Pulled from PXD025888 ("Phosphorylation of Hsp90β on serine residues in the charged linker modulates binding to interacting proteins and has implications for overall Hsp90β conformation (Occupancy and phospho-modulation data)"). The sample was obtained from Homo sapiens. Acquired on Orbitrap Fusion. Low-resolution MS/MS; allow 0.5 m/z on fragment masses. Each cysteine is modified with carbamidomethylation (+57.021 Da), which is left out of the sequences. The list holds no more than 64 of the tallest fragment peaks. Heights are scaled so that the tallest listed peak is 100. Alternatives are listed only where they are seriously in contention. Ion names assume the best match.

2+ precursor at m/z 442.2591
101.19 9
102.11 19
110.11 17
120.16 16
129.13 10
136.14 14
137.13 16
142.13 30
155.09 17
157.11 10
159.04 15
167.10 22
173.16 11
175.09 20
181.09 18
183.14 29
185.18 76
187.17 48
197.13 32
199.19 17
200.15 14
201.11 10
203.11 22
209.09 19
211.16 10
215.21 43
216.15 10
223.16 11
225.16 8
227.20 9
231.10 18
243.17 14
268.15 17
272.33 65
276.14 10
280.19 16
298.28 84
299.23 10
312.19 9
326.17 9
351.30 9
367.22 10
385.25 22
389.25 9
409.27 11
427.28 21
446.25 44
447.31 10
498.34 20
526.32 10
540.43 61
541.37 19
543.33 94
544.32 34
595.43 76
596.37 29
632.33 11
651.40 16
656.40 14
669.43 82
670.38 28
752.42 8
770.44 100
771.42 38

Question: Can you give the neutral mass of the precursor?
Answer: 882.504 Da. Working: subtract the proton mass 1.00728 from the m/z, then multiply by 2.

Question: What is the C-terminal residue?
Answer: Arginine (R)

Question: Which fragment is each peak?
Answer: 185.18: y1, 298.28: y2, 427.28: y3, 540.43: y4, 669.43: y5, 770.44: y6, 215.21: b2, 409.27: y3-H2O, 651.40: y5-H2O, 752.42: y6-H2O, 197.13: b2-H2O, 187.17: a2, 541.37: y4 13C, 670.38: y5 13C, 771.42: y6 13C

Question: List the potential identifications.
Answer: ITEIELR(+10.01) 0.99

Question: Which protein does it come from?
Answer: Cleavage and polyadenylation specificity factor subunit 2 (CPSF2, Q9P2I0), residues 376 to 382.

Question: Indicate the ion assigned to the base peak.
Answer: For m/z 770.44, the assignment is y6: the last 6 residues (TEIELR), charge 1+.

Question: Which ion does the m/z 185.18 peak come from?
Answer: m/z 185.18 is assigned as y1, that is, the last residue (R), charge 1+.